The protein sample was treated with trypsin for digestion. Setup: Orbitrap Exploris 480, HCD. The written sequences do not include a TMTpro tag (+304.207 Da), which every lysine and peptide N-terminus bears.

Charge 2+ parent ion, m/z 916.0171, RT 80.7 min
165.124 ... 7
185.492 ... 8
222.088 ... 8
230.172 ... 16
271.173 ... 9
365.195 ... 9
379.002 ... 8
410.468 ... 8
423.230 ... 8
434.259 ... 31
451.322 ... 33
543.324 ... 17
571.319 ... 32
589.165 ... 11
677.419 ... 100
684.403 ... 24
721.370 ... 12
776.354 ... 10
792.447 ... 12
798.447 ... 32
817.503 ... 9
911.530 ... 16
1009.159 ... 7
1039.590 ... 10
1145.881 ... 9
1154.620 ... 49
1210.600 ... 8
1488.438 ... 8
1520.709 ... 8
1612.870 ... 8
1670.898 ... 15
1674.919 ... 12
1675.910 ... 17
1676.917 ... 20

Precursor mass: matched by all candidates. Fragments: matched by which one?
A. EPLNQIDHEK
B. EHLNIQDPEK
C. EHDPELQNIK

Candidate B.

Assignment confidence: high, 99%
What each peak is:
  365.20 internal-HLN
  434.26 b1
  451.32 y1
  543.32 a2
  571.32 b2
  677.42 y3
  684.40 b3
  792.45 y4
  798.45 b4
  911.53 b5
  1039.59 b6
  1154.62 b7